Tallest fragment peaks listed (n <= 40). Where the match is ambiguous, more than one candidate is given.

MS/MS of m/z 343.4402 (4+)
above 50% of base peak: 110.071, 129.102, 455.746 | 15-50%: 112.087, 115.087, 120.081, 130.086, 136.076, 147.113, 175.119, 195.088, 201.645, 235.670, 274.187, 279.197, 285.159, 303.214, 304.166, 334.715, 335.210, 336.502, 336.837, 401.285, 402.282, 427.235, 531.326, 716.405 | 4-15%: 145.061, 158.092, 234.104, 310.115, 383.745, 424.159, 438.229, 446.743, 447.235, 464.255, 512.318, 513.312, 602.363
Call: ALGTNPTNAEVRK
Estimated confidence: near certain
Modified residues: none | Calculated monoisotopic mass: 1369.7314 Da | Precursor mass error: +0.2 ppm | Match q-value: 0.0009 | Source protein: Myosin light chain 1/3, skeletal muscle isoform (MYL1, P05976) | Protein positions: 81-93 | Species: Homo sapiens | Residues whose order the peaks leave open: A1-T7
Fragment assignments: immonium R-NH3 at 112.087, y1-H2O at 129.102, y1-NH3 at 130.086, y1 at 147.113, y3++ at 201.645, y2 at 303.214, y3 at 402.282, y4-H2O at 513.312, y4 at 531.326, y5 at 602.363, y6 at 716.405

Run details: The study covers Homo sapiens and Mus musculus. The sample: strain: C57BL/6; material: cerebellum; genotype: Sacs knockout; extract: whole tissue lysate (8 M urea); method: Orbitrap Exploris 480. The proteins had been digested by trypsin. Fragmentation type: HCD.